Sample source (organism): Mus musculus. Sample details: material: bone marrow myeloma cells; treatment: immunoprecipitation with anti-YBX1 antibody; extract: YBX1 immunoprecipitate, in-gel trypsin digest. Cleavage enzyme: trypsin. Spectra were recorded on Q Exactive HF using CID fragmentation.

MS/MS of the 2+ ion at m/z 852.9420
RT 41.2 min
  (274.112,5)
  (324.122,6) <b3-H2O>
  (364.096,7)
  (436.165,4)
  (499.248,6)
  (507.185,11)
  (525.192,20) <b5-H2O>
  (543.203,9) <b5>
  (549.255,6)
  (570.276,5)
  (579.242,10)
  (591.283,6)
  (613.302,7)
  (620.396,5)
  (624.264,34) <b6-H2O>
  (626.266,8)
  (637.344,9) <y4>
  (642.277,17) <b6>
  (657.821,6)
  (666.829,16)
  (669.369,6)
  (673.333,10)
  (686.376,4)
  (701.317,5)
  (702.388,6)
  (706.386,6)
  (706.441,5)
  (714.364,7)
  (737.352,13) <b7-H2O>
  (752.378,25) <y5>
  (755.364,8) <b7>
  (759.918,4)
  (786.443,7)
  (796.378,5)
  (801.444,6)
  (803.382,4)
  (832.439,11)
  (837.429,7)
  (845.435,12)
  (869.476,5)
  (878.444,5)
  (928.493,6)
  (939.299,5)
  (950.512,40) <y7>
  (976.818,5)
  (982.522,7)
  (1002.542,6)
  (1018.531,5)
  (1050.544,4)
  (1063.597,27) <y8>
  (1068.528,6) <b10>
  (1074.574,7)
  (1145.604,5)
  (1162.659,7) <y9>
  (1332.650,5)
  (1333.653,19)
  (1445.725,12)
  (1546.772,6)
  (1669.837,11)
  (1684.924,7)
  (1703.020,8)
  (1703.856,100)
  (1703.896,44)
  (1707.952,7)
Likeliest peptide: EPDSNVIVVDWLYR, 90%
Mods: none
Elemental formula: C78H117N19O24
Monoisotopic mass: 1703.8519 Da
Mass error: +10.3 ppm
Intensity explained: 31%
Source protein: Lipoprotein lipase (Lpl, P11152)
Protein positions: 103-116